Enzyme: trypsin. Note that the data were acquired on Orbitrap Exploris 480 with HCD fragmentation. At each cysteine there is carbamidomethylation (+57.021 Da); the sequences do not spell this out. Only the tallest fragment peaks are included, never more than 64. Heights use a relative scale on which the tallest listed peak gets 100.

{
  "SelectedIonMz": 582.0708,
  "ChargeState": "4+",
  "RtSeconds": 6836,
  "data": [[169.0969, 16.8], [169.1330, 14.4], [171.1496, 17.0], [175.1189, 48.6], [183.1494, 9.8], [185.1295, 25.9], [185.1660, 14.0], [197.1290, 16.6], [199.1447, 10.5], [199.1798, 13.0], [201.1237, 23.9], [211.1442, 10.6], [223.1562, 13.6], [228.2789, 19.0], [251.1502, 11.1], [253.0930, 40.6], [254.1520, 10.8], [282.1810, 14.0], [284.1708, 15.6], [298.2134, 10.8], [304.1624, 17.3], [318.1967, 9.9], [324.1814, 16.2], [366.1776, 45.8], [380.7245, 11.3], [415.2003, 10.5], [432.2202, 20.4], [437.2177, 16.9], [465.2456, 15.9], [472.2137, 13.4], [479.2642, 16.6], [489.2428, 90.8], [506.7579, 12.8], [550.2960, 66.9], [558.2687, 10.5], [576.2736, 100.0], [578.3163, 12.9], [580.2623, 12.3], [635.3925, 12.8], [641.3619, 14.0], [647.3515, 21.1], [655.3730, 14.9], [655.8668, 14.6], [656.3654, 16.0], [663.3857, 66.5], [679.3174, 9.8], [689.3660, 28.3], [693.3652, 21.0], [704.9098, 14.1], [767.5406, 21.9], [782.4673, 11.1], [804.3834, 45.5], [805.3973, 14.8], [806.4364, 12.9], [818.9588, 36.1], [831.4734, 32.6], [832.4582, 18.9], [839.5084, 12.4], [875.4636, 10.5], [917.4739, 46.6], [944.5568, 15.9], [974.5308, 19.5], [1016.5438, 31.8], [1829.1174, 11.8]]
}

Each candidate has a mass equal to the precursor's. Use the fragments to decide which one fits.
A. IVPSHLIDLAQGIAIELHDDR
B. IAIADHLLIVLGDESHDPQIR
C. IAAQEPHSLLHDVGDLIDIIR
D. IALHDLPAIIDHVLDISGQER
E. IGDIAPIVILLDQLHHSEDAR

D (IALHDLPAIIDHVLDISGQER).

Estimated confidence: 99%
Assignments:
175.12 y1
304.16 y2
432.22 y3
489.24 y4
576.27 y5
689.37 y6
804.38 y7
917.47 y8
1016.54 y9
185.13 b2
298.21 b3
550.30 b5
663.39 b6
380.72 b7^2
831.47 b8
944.56 b9
655.37 b12^2
704.91 b13^2
818.96 b15^2
415.20 y3-NH3
472.21 y4-NH3
558.27 y5-H2O
635.39 a6
169.10 int PA
183.15 int LP-CO
201.12 int IS
211.14 int LP
223.16 int LH-CO
251.15 int LH
253.09 int HD
282.18 int LPA
366.18 int LHD
437.22 int ALHD
465.25 int IDHV
479.26 int LHDL
647.35 int PAIIDH